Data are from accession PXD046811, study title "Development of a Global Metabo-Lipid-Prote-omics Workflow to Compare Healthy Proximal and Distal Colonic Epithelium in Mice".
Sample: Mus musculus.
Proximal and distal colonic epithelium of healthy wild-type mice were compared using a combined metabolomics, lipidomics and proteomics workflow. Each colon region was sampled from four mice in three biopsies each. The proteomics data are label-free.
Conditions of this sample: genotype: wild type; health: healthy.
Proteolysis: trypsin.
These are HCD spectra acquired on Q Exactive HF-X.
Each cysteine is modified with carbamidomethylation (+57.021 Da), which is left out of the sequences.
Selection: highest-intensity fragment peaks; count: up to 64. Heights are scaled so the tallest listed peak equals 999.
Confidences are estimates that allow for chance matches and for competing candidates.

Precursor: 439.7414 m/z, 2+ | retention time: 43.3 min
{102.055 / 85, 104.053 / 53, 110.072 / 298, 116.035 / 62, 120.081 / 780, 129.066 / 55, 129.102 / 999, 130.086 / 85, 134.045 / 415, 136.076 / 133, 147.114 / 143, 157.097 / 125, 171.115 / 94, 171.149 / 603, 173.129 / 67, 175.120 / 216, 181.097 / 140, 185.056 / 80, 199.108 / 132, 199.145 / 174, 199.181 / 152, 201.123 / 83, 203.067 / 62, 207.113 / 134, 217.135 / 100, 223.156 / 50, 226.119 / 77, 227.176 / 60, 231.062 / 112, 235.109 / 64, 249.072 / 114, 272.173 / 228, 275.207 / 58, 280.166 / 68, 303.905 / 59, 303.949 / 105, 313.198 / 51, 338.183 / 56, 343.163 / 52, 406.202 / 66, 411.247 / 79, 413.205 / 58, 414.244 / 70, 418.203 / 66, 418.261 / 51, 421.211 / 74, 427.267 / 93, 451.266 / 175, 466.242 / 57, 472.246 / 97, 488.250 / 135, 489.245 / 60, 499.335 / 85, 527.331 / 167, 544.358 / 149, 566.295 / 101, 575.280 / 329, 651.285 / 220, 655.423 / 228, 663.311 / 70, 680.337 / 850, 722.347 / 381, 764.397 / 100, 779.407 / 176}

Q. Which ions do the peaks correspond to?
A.
* 175.120 = y1 +R
* 338.183 = y2 +Y
* 451.266 = y3 +L
* 566.295 = y4 +D
* 680.337 = y5 +N
* 779.407 = y6 +V
* 199.145 = b2 +VV
* 663.311 = y5-NH3
* 171.149 = a2
* 343.163 = int. NDL
* 136.076 = immonium Y

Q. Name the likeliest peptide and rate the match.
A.
- VVNDLYR - 99%

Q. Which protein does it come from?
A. LRAT domain containing 1 (Lratd2, D3YXJ5), residues 166 to 172.

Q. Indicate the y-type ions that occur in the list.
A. y1, y2, y3, y4, y5 and y6.

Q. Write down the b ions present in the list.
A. b2.